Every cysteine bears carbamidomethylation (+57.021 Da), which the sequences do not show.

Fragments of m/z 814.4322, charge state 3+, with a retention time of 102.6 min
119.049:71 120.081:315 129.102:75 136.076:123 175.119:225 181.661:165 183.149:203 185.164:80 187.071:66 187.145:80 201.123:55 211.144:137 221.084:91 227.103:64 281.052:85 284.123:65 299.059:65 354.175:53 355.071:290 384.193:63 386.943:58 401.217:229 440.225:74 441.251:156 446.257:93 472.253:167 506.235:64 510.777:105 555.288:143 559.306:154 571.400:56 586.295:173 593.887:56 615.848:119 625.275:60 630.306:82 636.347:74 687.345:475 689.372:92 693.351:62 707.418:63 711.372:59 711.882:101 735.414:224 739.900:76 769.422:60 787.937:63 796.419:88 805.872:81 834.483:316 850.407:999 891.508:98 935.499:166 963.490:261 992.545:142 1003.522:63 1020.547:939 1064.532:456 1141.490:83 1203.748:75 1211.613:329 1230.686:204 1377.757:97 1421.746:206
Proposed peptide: RPGEPVVVGEPLFTLYTNAPER (confidence 99%)
Modified residues: none; Elemental formula: C111H173N29O33; Share of listed intensity explained: 75%; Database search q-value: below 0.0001; From protein: Thymidine phosphorylase (deoA, P9WFS1); Residues: 376-397; Taxon: Mycobacterium tuberculosis; Residues the ladder does not order: R1-E4, P5-V6, P20-E21
Peak assignments: y7 850.407 | b10 1020.547 | y6 687.345 | y9 1064.532 | y10 1211.613 | b8 834.483 | imm(F) 120.081 | y8 963.490 | y3 401.217 | y1 175.119 | b7 735.414 | y12 1421.746 | b12 1230.686 | PL-CO internal 183.149 | y5 586.295 | y4 472.253 | b11^2 559.306 | y18-H2O^2 992.545 | PL internal 211.144 | imm(Y) 136.076 | b12^2 615.848 | b10^2 510.777 | b9 891.508 | b13 1377.757 | b9^2 446.257 | b13^2 689.372 | b14^2 739.900 | b4 440.225 | b6 636.347 | GE internal 187.071 | PGE internal 284.123 | EP internal 227.103 | b15-NH3^2 787.937 | b10-NH3 1003.522 | a7 707.418 | y3-NH3 384.193 | y12^2 711.372

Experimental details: Species: Mycobacterium tuberculosis H37Rv. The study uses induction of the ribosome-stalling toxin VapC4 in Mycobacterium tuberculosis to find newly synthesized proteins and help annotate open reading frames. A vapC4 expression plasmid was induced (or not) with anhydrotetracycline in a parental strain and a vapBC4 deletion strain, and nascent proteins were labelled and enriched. Protease used: trypsin. Measured on Orbitrap Eclipse.